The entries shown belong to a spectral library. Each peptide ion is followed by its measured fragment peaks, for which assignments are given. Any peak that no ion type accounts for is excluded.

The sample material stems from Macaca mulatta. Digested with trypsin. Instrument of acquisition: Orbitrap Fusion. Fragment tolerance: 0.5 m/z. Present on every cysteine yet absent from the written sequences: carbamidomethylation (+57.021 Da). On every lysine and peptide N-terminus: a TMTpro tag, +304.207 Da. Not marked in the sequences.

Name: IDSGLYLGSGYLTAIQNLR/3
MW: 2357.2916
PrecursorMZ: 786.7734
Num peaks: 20
402.24 49 y3
530.29 206 y4
531.29 46 y4 isotope
625.34 133 y5-18 or b10-18^2
634.32 46 b10^2
643.28 999 y5
714.42 218 y6
715.36 62 y6 isotope
715.87 191 b11^2
772.37 127 b12^2 or b5-18
790.43 50 b5
815.49 202 y7
816.34 52 y7 isotope
822.91 145 b13^2
849.44 340 b14-18^2
915.01 181 b15^2
928.57 80 y8
953.47 78 b6
1066.56 78 b7
1092.55 115 b18^2
How sure: high, 99%

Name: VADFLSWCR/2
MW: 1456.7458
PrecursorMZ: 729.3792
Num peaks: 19
376.26 49 a1
404.31 138 b1
475.30 47 b2
504.21 42 y3-17
521.24 35 y3
590.34 741 b3
608.25 61 y4
737.39 67 b4
850.47 130 b5
868.42 999 y6
869.45 236 y6 isotope
919.44 97 b6-18
937.50 118 b6
983.40 74 y7
1054.42 315 y8
1055.50 85 y8 isotope
1105.56 80 b7-18
1283.57 66 b8
1284.42 32 b8 isotope
How sure: high, 99%

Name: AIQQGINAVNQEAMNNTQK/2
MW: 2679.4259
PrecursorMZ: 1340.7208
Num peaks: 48
451.28 185 y1
489.32 89 b2
562.26 84 y2-17
579.32 114 y2
617.35 159 b3
680.38 156 y3
745.39 241 b4
794.39 200 y4
802.43 188 b5
908.46 368 y5
915.52 470 b6
916.66 113 b6 isotope
1029.51 449 b7
1030.53 128 b7 isotope
1039.49 379 y6
1040.45 95 y6 isotope
1093.52 82 y7-17
1100.55 415 b8
1110.57 444 y7
1111.54 152 y7 isotope
1199.70 918 b9
1239.61 281 y8
1313.69 331 b10
1314.66 150 b10 isotope
1367.64 191 y9
1441.72 271 b11
1464.66 167 y10-17
1481.61 999 y10
1482.63 274 y10 isotope
1553.68 111 b12-17
1570.73 485 b12
1571.77 262 b12 isotope
1580.68 165 y11
1641.75 361 b13
1642.86 111 b13 isotope
1651.76 318 y12
1652.87 92 y12 isotope
1748.68 130 y13-17
1749.59 81 y13-17 isotope
1765.77 521 y13
1766.76 244 y13 isotope
1772.83 414 b14
1773.87 111 b14 isotope
1878.92 91 y14
1886.86 253 b15
1888.01 94 b15 isotope
1935.87 436 y15
1936.99 238 y15 isotope
How sure: high, 99%

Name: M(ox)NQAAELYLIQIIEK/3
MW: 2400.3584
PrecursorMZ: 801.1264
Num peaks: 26
451.28 609 y1
452.29 72 b1
539.81 97 b7^2
562.32 195 y2-18
580.42 773 y2
581.40 218 y2 isotope
621.33 201 b8^2
675.39 187 y3-18
677.82 520 b9^2
693.46 814 y3
734.38 999 b10^2
788.53 70 y4-18
806.56 147 y4
807.40 57 y4 isotope
854.50 82 y12^2
911.51 895 b13^2
916.55 51 y5-18
917.60 59 y5-17
934.57 91 y5
965.58 54 b6
976.06 292 b14^2 or y14^2
1050.53 134 a7
1241.67 85 b8
1354.71 57 b9
1467.76 125 b10
1468.68 52 b10 isotope
How sure: high, 99%

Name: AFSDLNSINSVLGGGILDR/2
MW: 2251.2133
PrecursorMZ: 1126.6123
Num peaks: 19
687.39 418 y7
725.31 999 b4
800.46 301 y8
838.46 219 b5
899.48 200 y9
952.44 251 b6
1039.51 287 b7
1152.58 231 b8
1213.53 346 y12
1266.64 240 b9
1300.64 230 y13
1414.59 249 y14
1452.63 286 b11
1527.81 839 y15
1528.77 914 y15 isotope
1565.84 317 b12
1642.86 207 y16
1877.00 228 y18
1877.86 313 y18 isotope
How sure: high, 99%